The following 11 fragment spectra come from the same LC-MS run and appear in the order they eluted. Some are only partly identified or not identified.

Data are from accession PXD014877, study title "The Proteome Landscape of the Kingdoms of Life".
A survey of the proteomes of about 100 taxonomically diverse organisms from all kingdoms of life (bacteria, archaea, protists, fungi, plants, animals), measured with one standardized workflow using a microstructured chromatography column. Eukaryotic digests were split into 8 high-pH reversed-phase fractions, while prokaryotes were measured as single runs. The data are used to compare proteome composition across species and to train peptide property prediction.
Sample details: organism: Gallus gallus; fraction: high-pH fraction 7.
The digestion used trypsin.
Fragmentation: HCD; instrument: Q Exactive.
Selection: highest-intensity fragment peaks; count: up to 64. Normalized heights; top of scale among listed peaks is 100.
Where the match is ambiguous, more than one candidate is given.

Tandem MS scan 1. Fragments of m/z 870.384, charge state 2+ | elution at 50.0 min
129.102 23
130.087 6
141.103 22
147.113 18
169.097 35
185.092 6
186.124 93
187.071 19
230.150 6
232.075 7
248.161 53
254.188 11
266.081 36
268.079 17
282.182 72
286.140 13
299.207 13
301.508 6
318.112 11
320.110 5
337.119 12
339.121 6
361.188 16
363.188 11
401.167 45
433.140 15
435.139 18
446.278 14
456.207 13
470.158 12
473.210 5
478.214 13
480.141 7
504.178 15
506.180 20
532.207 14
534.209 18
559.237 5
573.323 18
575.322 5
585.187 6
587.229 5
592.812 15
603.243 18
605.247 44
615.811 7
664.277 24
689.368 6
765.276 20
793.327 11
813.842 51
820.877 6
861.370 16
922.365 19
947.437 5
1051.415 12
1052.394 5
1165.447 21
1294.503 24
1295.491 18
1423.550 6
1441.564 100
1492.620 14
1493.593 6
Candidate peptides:
* IK(cam)FENEEEGEDDTK: fair, 75%
* none of these: speculative, 25%
Precursor neutral mass: 1738.753 Da
Peak assignments:
129.102 23 y1-H2O
130.087 6 y1-NH3
141.103 22 none
147.113 18 y1
169.097 35 none
185.092 6 none
186.124 93 none
187.071 19 int. EG
230.150 6 y2-H2O
232.075 7 none
248.161 53 y2
254.188 11 none
266.081 36 none
268.079 17 none
282.182 72 b2-NH3
286.140 13 none
299.207 13 b2
301.508 6 none
318.112 11 none
320.110 5 none
337.119 12 none
339.121 6 none
361.188 16 none
363.188 11 y3
401.167 45 none
433.140 15 none
435.139 18 none
446.278 14 b3
456.207 13 none
470.158 12 none
473.210 5 none
478.214 13 y4
480.141 7 none
504.178 15 none
506.180 20 none
532.207 14 none
534.209 18 none
559.237 5 none
573.323 18 none
575.322 5 b4
585.187 6 none
587.229 5 none
592.812 15 none
603.243 18 none
605.247 44 none
615.811 7 none
664.277 24 y6
689.368 6 b5
765.276 20 none
793.327 11 y7
813.842 51 y13^2
820.877 6 none
861.370 16 precursor-H2O^2
922.365 19 y8
947.437 5 b7
1051.415 12 y9
1052.394 5 none
1165.447 21 y10
1294.503 24 y11
1295.491 18 none
1423.550 6 y12-H2O
1441.564 100 y12
1492.620 14 b12
1493.593 6 none

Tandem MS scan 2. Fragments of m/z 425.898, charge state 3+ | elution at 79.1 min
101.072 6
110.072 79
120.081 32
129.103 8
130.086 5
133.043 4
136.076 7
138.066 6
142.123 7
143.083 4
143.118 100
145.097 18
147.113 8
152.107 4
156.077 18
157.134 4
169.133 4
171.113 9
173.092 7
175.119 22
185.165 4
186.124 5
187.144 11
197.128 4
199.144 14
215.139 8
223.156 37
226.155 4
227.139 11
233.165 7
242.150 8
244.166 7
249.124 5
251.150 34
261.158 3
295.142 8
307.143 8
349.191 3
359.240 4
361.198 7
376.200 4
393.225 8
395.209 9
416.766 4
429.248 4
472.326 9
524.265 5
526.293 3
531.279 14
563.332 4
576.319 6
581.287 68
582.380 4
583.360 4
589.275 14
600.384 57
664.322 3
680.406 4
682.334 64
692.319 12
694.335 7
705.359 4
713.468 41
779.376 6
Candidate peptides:
* LTPK(cam)LMEVC(cam)K: tentative, 40%
* none of these: tentative, 60%
Precursor neutral mass: 1274.672 Da
Peak assignments:
101.072 6 none
110.072 79 none
120.081 32 none
129.103 8 y1-H2O
130.086 5 y1-NH3
133.043 4 imm(C(cam))
136.076 7 none
138.066 6 none
142.123 7 none
143.083 4 none
143.118 100 none
145.097 18 none
147.113 8 y1
152.107 4 none
156.077 18 none
157.134 4 none
169.133 4 none
171.113 9 none
173.092 7 none
175.119 22 none
185.165 4 none
186.124 5 none
187.144 11 a2
197.128 4 b2-H2O
199.144 14 none
215.139 8 b2
223.156 37 none
226.155 4 none
227.139 11 none
233.165 7 none
242.150 8 none
244.166 7 none
249.124 5 none
251.150 34 none
261.158 3 none
295.142 8 none
307.143 8 y2
349.191 3 none
359.240 4 none
361.198 7 none
376.200 4 none
393.225 8 none
395.209 9 none
416.766 4 none
429.248 4 none
472.326 9 none
524.265 5 none
526.293 3 none
531.279 14 y8^2
563.332 4 none
576.319 6 none
581.287 68 none
582.380 4 none
583.360 4 none
589.275 14 none
600.384 57 none
664.322 3 none
680.406 4 none
682.334 64 none
692.319 12 none
694.335 7 none
705.359 4 none
713.468 41 none
779.376 6 y6

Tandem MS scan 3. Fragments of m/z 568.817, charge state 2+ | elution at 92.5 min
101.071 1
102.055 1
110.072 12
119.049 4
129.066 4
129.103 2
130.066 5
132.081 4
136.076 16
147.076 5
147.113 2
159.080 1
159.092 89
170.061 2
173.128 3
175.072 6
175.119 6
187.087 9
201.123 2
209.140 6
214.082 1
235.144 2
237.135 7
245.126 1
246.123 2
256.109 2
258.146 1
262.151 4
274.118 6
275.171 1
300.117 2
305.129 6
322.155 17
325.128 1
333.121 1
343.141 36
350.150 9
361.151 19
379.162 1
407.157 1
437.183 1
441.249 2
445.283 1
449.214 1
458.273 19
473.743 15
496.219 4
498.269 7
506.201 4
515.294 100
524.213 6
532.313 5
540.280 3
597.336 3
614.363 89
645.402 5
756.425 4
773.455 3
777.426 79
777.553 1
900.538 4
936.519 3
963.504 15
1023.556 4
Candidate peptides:
* LSYQLSGLQK: good, 90%
Elemental formula: C51H85N13O16; Precursor neutral mass: 1135.619 Da
Peak assignments:
101.071 1 imm(Q)
102.055 1 none
110.072 12 none
119.049 4 none
129.066 4 none
129.103 2 y1-H2O
130.066 5 none
132.081 4 none
136.076 16 imm(Y)
147.076 5 none
147.113 2 y1
159.080 1 none
159.092 89 none
170.061 2 none
173.128 3 a2
175.072 6 none
175.119 6 none
187.087 9 none
201.123 2 b2
209.140 6 none
214.082 1 none
235.144 2 none
237.135 7 none
245.126 1 none
246.123 2 none
256.109 2 none
258.146 1 y2-NH3
262.151 4 none
274.118 6 none
275.171 1 y2
300.117 2 none
305.129 6 none
322.155 17 none
325.128 1 none
333.121 1 none
343.141 36 none
350.150 9 none
361.151 19 none
379.162 1 none
407.157 1 none
437.183 1 none
441.249 2 none
445.283 1 y4
449.214 1 none
458.273 19 none
473.743 15 none
496.219 4 none
498.269 7 none
506.201 4 none
515.294 100 none
524.213 6 none
532.313 5 y5
540.280 3 none
597.336 3 none
614.363 89 none
645.402 5 y6
756.425 4 y7-NH3
773.455 3 y7
777.426 79 none
777.553 1 none
900.538 4 none
936.519 3 y8
963.504 15 none
1023.556 4 y9

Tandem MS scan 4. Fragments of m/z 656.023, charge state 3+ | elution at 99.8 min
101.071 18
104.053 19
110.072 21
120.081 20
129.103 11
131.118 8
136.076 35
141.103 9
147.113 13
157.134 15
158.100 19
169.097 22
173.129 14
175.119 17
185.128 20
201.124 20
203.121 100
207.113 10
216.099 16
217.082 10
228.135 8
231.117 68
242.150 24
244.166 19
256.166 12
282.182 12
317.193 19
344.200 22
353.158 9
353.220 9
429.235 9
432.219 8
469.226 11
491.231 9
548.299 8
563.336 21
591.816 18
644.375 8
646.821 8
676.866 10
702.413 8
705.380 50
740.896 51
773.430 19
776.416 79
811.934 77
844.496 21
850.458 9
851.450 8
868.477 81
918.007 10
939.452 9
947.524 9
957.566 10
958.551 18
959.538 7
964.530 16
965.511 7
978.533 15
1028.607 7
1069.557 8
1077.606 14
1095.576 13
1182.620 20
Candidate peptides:
* MVLAAAGGISHK(cam)ELVDAAR: tentative, 50%
* MVLAAAGGISH(cam)KELVDAAR: speculative, 20%
* MVLAAAGGISHKE(cam)LVDAAR: speculative, 5%
* none of these: speculative, 25%
Precursor neutral mass: 1965.047 Da
Peak assignments for the leading candidate:
101.071 18 none
104.053 19 imm(M)
110.072 21 imm(H)
120.081 20 none
129.103 11 none
131.118 8 none
136.076 35 none
141.103 9 none
147.113 13 none
157.134 15 int. LA-CO
158.100 19 none
169.097 22 none
173.129 14 int. IS-CO
175.119 17 y1
185.128 20 int. LA
201.124 20 int. IS
203.121 100 a2
207.113 10 none
216.099 16 none
217.082 10 none
228.135 8 int. GGI
231.117 68 b2
242.150 24 none
244.166 19 none
256.166 12 int. LAA
282.182 12 none
317.193 19 y3
344.200 22 b3
353.158 9 none
353.220 9 none
429.235 9 none
432.219 8 y4
469.226 11 none
491.231 9 none
548.299 8 y9^2
563.336 21 none
591.816 18 y10^2
644.375 8 y6
646.821 8 none
676.866 10 y12^2
702.413 8 none
705.380 50 y13^2
740.896 51 y14^2
773.430 19 none
776.416 79 y15^2
811.934 77 y16^2
844.496 21 none
850.458 9 none
851.450 8 none
868.477 81 y17^2
918.007 10 y18^2
939.452 9 none
947.524 9 none
957.566 10 none
958.551 18 none
959.538 7 none
964.530 16 none
965.511 7 none
978.533 15 none
1028.607 7 none
1069.557 8 none
1077.606 14 none
1095.576 13 y9
1182.620 20 y10

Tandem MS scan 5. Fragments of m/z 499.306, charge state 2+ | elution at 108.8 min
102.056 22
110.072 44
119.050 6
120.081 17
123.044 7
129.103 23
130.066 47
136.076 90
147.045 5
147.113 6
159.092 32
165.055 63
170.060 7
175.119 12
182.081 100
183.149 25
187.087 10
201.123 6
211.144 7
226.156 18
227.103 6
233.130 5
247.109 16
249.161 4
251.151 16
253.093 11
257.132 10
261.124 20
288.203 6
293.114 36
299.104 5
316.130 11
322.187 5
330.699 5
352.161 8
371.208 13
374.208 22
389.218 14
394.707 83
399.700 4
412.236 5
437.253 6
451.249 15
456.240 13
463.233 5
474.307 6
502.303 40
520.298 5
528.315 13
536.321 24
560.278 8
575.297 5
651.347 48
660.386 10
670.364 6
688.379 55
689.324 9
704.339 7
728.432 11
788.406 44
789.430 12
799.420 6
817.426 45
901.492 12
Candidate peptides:
* GVISLPVGGAK: tentative, 45%
* none of these: tentative, 55%
Precursor neutral mass: 996.597 Da
Peak assignments:
102.056 22 none
110.072 44 none
119.050 6 none
120.081 17 none
123.044 7 none
129.103 23 a2
130.066 47 none
136.076 90 none
147.045 5 none
147.113 6 y1
159.092 32 none
165.055 63 none
170.060 7 none
175.119 12 none
182.081 100 none
183.149 25 none
187.087 10 none
201.123 6 y2-NH3
211.144 7 none
226.156 18 none
227.103 6 none
233.130 5 none
247.109 16 none
249.161 4 none
251.151 16 none
253.093 11 none
257.132 10 none
261.124 20 none
288.203 6 none
293.114 36 none
299.104 5 none
316.130 11 none
322.187 5 none
330.699 5 none
352.161 8 none
371.208 13 none
374.208 22 none
389.218 14 none
394.707 83 none
399.700 4 none
412.236 5 none
437.253 6 none
451.249 15 none
456.240 13 none
463.233 5 none
474.307 6 none
502.303 40 none
520.298 5 none
528.315 13 y6
536.321 24 none
560.278 8 none
575.297 5 none
651.347 48 none
660.386 10 none
670.364 6 none
688.379 55 none
689.324 9 none
704.339 7 none
728.432 11 y8
788.406 44 none
789.430 12 none
799.420 6 none
817.426 45 none
901.492 12 none

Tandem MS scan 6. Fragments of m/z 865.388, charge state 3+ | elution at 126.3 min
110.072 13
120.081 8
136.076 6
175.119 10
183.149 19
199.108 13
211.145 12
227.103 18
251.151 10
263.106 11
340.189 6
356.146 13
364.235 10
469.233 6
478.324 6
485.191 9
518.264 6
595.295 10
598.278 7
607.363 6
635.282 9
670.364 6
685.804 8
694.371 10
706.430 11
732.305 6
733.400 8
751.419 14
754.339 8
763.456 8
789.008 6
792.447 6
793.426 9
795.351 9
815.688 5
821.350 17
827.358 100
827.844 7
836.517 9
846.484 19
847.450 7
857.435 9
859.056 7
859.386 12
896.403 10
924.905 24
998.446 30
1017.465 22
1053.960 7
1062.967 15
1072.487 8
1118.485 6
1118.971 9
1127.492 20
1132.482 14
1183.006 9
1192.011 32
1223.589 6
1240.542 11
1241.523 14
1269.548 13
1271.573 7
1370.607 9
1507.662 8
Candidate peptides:
* LPEEEFGHFHTHDC(cam)YVFLC(cam)R isolated at M+1: firm, 99%
Elemental formula: C117H161N31O33S2; Precursor neutral mass: 2593.142 Da (M+1 peak)
Peak assignments:
110.072 13 imm(H)
120.081 8 imm(F)
136.076 6 imm(Y)
175.119 10 y1
183.149 19 a2
199.108 13 int. PE-CO
211.145 12 b2
227.103 18 int. PE
251.151 10 none
263.106 11 none
340.189 6 b3
356.146 13 int. PEE
364.235 10 none
469.233 6 b4
478.324 6 none
485.191 9 int. PEEE
518.264 6 none
595.295 10 y4
598.278 7 b5
607.363 6 none
635.282 9 y9^2
670.364 6 none
685.804 8 y10^2
694.371 10 y5
706.430 11 none
732.305 6 none
733.400 8 none
751.419 14 none
754.339 8 y11^2
763.456 8 none
789.008 6 none
792.447 6 none
793.426 9 none
795.351 9 none
815.688 5 none
821.350 17 none
827.358 100 y19^3
827.844 7 none
836.517 9 none
846.484 19 none
847.450 7 none
857.435 9 y6
859.056 7 precursor-H2O^3
859.386 12 precursor-NH3^3
896.403 10 y13^2
924.905 24 y14^2
998.446 30 y15^2
1017.465 22 y7
1053.960 7 y16-H2O^2
1062.967 15 y16^2
1072.487 8 none
1118.485 6 y17-H2O^2
1118.971 9 y17-NH3^2
1127.492 20 y17^2
1132.482 14 y8
1183.006 9 y18-H2O^2
1192.011 32 y18^2
1223.589 6 none
1240.542 11 y19^2
1241.523 14 none
1269.548 13 y9
1271.573 7 none
1370.607 9 y10
1507.662 8 y11

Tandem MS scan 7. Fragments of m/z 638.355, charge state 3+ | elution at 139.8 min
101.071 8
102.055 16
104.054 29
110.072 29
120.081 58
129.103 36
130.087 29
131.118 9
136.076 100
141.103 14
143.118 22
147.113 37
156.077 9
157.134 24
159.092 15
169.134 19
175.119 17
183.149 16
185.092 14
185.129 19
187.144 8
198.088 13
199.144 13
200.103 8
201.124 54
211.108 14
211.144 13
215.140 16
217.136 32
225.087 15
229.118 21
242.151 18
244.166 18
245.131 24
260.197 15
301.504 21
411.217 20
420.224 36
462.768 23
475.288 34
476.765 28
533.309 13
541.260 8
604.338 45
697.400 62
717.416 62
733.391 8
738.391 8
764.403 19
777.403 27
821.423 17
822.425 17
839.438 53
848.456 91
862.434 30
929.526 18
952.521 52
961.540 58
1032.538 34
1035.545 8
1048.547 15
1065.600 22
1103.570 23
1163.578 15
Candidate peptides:
* LQRPENTLLMIEGGTLK: firm, 99%
Elemental formula: C83H145N23O26S; From protein: Protection of telomeres protein 1 (POT1, P62597); Location: 587-603; Precursor neutral mass: 1912.043 Da
Peak assignments:
101.071 8 imm(Q)
102.055 16 imm(E)
104.054 29 imm(M)
110.072 29 none
120.081 58 none
129.103 36 y1-H2O
130.087 29 y1-NH3
131.118 9 none
136.076 100 none
141.103 14 none
143.118 22 none
147.113 37 y1
156.077 9 none
157.134 24 none
159.092 15 none
169.134 19 none
175.119 17 none
183.149 16 none
185.092 14 none
185.129 19 none
187.144 8 int. TL-CO
198.088 13 none
199.144 13 none
200.103 8 none
201.124 54 y4-NH3^2
211.108 14 none
211.144 13 none
215.140 16 int. TL
217.136 32 int. LM-CO
225.087 15 none
229.118 21 none
242.151 18 b2
244.166 18 none
245.131 24 int. LM
260.197 15 y2
301.504 21 none
411.217 20 b7-H2O^2
420.224 36 b7^2
462.768 23 none
475.288 34 y5
476.765 28 b8^2
533.309 13 b9^2
541.260 8 none
604.338 45 none
697.400 62 none
717.416 62 y7
733.391 8 none
738.391 8 b6
764.403 19 none
777.403 27 none
821.423 17 b7-H2O
822.425 17 b7-H2O 13C
839.438 53 b7
848.456 91 y8
862.434 30 none
929.526 18 none
952.521 52 b8
961.540 58 y9
1032.538 34 none
1035.545 8 none
1048.547 15 none
1065.600 22 b9
1103.570 23 none
1163.578 15 none

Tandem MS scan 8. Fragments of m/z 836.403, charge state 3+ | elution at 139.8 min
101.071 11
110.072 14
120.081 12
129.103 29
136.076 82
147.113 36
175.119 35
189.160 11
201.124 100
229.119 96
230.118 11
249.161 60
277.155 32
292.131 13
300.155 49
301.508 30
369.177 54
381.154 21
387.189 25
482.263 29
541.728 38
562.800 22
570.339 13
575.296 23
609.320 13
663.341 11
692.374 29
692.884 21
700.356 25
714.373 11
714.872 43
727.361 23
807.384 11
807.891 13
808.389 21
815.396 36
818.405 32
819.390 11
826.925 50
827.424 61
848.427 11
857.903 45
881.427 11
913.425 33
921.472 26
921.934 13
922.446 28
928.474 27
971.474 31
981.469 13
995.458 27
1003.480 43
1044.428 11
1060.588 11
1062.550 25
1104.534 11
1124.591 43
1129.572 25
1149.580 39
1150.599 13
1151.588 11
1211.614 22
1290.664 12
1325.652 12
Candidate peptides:
* DLASLYQTC(cam)GANSPVLDHAGM(ox)LR isolated at M+2: firm, 99%
Elemental formula: C105H169N31O36S2; From protein: Zinc finger protein 516 (ZNF516, A0A8V0XYX3); Location: 1113-1135; Precursor neutral mass: 2506.187 Da (M+2 peak)
Peak assignments:
101.071 11 imm(Q)
110.072 14 imm(H)
120.081 12 none
129.103 29 none
136.076 82 imm(Y)
147.113 36 none
175.119 35 y1
189.160 11 none
201.124 100 a2
229.119 96 b2
230.118 11 none
249.161 60 int. LY-CO
277.155 32 int. LY
292.131 13 int. YQ
300.155 49 b3
301.508 30 none
369.177 54 b4-H2O
381.154 21 int. DHAG
387.189 25 b4
482.263 29 b5-H2O
541.728 38 none
562.800 22 y10^2
570.339 13 none
575.296 23 none
609.320 13 none
663.341 11 b6
692.374 29 none
692.884 21 none
700.356 25 y6
714.373 11 none
714.872 43 none
727.361 23 y14^2
807.384 11 y15^2
807.891 13 y15^2 13C
808.389 21 y15^2 13C2
815.396 36 y7
818.405 32 none
819.390 11 none
826.925 50 none
827.424 61 none
848.427 11 none
857.903 45 y16^2
881.427 11 none
913.425 33 y17-NH3^2
921.472 26 none
921.934 13 y17^2
922.446 28 none
928.474 27 y8
971.474 31 none
981.469 13 none
995.458 27 none
1003.480 43 y18^2
1044.428 11 none
1060.588 11 y10-CH4SO
1062.550 25 none
1104.534 11 none
1124.591 43 y10
1129.572 25 none
1149.580 39 none
1150.599 13 none
1151.588 11 none
1211.614 22 y11
1290.664 12 none
1325.652 12 y12

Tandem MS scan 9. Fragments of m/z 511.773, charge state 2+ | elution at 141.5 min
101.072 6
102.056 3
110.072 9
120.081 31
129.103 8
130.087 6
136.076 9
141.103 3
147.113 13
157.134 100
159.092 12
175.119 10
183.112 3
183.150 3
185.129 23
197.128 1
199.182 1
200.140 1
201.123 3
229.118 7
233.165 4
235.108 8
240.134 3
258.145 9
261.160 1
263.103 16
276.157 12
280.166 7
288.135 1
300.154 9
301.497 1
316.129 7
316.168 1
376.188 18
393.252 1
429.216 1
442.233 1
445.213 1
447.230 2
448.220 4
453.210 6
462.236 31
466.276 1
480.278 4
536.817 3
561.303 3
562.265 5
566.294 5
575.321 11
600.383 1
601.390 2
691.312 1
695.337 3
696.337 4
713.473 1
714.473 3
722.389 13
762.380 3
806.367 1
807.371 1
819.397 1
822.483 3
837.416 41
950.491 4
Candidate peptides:
* ALDFLWEK isolated at M+1: good, 95%
Elemental formula: C50H72N10O13; Precursor neutral mass: 1021.531 Da (M+1 peak)
Peak assignments:
101.072 6 none
102.056 3 imm(E)
110.072 9 none
120.081 31 imm(F)
129.103 8 y1-H2O
130.087 6 y1-NH3
136.076 9 none
141.103 3 none
147.113 13 y1
157.134 100 a2
159.092 12 imm(W)
175.119 10 none
183.112 3 none
183.150 3 none
185.129 23 b2
197.128 1 none
199.182 1 none
200.140 1 none
201.123 3 int. LD-CO
229.118 7 int. LD
233.165 4 int. FL-CO
235.108 8 int. DF-CO
240.134 3 none
258.145 9 y2-H2O
261.160 1 int. FL
263.103 16 int. DF
276.157 12 y2
280.166 7 none
288.135 1 int. WE-CO
300.154 9 b3
301.497 1 none
316.129 7 int. WE
316.168 1 none
376.188 18 int. LDF
393.252 1 none
429.216 1 b4-H2O
442.233 1 none
445.213 1 y3-NH3
447.230 2 none
448.220 4 none
453.210 6 none
462.236 31 y3
466.276 1 none
480.278 4 none
536.817 3 none
561.303 3 none
562.265 5 int. DFLW
566.294 5 none
575.321 11 y4
600.383 1 none
601.390 2 none
691.312 1 none
695.337 3 none
696.337 4 none
713.473 1 none
714.473 3 none
722.389 13 y5
762.380 3 none
806.367 1 none
807.371 1 none
819.397 1 y6-H2O
822.483 3 none
837.416 41 y6
950.491 4 y7

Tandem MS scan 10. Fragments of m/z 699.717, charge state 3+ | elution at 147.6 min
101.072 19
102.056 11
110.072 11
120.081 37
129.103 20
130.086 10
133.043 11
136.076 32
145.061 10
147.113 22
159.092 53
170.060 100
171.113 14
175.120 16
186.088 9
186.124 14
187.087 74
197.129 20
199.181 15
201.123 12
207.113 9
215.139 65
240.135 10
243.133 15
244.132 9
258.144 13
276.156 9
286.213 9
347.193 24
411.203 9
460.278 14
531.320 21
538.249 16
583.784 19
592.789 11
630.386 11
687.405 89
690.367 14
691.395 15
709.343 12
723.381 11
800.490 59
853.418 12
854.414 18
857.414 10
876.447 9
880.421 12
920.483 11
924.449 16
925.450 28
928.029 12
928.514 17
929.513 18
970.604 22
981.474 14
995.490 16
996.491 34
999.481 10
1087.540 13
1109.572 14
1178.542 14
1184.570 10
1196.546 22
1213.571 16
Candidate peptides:
* ELWEK(cam)AGQQGLLGVAIAEK: fair, 65%
* ELWE(cam)KAGQQGLLGVAIAEK: speculative, 5%
* none of these: speculative, 30%
Precursor neutral mass: 2096.129 Da
Peak assignments for the leading candidate:
101.072 19 imm(Q)
102.056 11 a1
110.072 11 none
120.081 37 none
129.103 20 y1-H2O
130.086 10 y1-NH3
133.043 11 none
136.076 32 none
145.061 10 none
147.113 22 y1
159.092 53 imm(W)
170.060 100 none
171.113 14 int. GL
175.120 16 none
186.088 9 int. GQ
186.124 14 none
187.087 74 none
197.129 20 none
199.181 15 none
201.123 12 none
207.113 9 none
215.139 65 a2
240.135 10 none
243.133 15 b2
244.132 9 none
258.144 13 y2-H2O
276.156 9 y2
286.213 9 none
347.193 24 y3
411.203 9 b3-H2O
460.278 14 y4
531.320 21 y5
538.249 16 none
583.784 19 b10-H2O^2
592.789 11 b10^2
630.386 11 y6
687.405 89 y7
690.367 14 none
691.395 15 none
709.343 12 none
723.381 11 none
800.490 59 y8
853.418 12 b7-H2O
854.414 18 b7-NH3
857.414 10 none
876.447 9 none
880.421 12 none
920.483 11 none
924.449 16 none
925.450 28 none
928.029 12 none
928.514 17 none
929.513 18 none
970.604 22 y10
981.474 14 b8-H2O
995.490 16 none
996.491 34 none
999.481 10 b8
1087.540 13 none
1109.572 14 none
1178.542 14 none
1184.570 10 b10
1196.546 22 none
1213.571 16 none

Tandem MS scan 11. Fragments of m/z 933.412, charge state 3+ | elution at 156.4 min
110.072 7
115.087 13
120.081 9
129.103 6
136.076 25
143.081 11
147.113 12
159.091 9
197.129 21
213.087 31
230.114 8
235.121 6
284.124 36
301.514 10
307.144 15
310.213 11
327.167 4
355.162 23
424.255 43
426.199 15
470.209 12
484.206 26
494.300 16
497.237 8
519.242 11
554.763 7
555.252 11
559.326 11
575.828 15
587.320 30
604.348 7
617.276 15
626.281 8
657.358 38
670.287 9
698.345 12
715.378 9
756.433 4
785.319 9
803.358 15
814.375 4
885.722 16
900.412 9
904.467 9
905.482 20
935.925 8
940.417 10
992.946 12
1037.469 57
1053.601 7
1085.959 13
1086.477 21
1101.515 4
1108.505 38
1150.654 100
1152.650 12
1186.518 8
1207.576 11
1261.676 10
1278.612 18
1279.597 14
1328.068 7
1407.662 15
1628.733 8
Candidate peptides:
* AAPDAAEWDAGN(deam)GYEAVAPHWFYC(cam)K isolated at M+1: good, 90%
Elemental formula: C128H169N31O39S; From protein: DDHD domain containing 2 (DDHD2, A0A1D5P3Z3); Location: 14-38; Precursor neutral mass: 2797.214 Da (M+1 peak)
Peak assignments:
110.072 7 imm(H)
115.087 13 a2
120.081 9 imm(F)
129.103 6 y1-H2O
136.076 25 imm(Y)
143.081 11 b2
147.113 12 y1
159.091 9 imm(W)
197.129 21 none
213.087 31 int. PD
230.114 8 none
235.121 6 int. PH
284.124 36 int. APD
301.514 10 none
307.144 15 y2
310.213 11 none
327.167 4 a4
355.162 23 b4
424.255 43 none
426.199 15 b5
470.209 12 y3
484.206 26 int. PDAAE
494.300 16 none
497.237 8 b6
519.242 11 y7^2
554.763 7 y8^2
555.252 11 none
559.326 11 none
575.828 15 none
587.320 30 none
604.348 7 none
617.276 15 y4
626.281 8 b7
657.358 38 none
670.287 9 int. PDAAEW
698.345 12 none
715.378 9 none
756.433 4 none
785.319 9 none
803.358 15 y5
814.375 4 y13^2
885.722 16 y23^3
900.412 9 none
904.467 9 none
905.482 20 none
935.925 8 y16^2
940.417 10 y6
992.946 12 none
1037.469 57 y7
1053.601 7 none
1085.959 13 none
1086.477 21 y18^2
1101.515 4 none
1108.505 38 y8
1150.654 100 none
1152.650 12 none
1186.518 8 y20^2
1207.576 11 y9
1261.676 10 none
1278.612 18 y10
1279.597 14 none
1328.068 7 y23^2
1407.662 15 y11
1628.733 8 none